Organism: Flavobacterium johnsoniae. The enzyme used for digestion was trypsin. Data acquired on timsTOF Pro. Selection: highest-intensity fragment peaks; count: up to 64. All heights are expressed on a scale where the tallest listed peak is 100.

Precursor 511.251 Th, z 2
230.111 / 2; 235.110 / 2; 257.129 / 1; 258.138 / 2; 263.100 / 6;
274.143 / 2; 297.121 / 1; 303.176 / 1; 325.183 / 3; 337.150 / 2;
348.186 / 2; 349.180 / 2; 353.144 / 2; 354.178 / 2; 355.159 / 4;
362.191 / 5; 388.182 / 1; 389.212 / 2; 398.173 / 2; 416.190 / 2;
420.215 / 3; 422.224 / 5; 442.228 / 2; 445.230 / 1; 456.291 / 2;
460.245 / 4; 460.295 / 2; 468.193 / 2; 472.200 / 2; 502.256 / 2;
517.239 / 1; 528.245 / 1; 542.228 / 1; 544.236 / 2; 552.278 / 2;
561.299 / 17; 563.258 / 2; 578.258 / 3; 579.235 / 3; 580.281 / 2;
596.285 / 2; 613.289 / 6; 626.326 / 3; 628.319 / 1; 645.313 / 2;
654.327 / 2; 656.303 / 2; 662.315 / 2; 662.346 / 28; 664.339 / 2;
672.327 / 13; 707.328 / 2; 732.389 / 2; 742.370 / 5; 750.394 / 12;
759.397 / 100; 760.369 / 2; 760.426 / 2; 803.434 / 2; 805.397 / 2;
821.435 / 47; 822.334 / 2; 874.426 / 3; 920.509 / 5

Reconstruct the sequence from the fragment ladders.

The precursor ion (m/z 511.251, charge 2+) has a neutral mass of 1020.487 Da.

Series: y; read from: C-terminus; start: water plus a proton (19.018):
y? 389.212: +370.194 = an unread stretch
y? 460.245: +71.033 = A
y? 561.299: +101.054 = T
y? 662.346: +101.047 = T
y? 759.397: +97.051 = P
y? 874.426: +115.029 = D
From the end of the y ladder to the whole peptide (MH+): 147.07 = F

These singly charged ions give only part of the sequence: FDPTTA[370.194 Da].

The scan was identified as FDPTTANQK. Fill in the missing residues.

370.194 = NQK (calculated 370.196)
The whole peptide comes to 1020.488 Da, against 1020.487 measured.

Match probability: 99%
Annotation:
ion	m/z
y7	759.397
y6	662.346
y5	561.299
b2	263.100
int PTTANQ	613.289
y7-NH3	742.370
y4	460.245
y8	874.426
a2	235.110
b5-H2O	544.236
y3	389.212
y6-NH3	645.313
int TTAN	388.182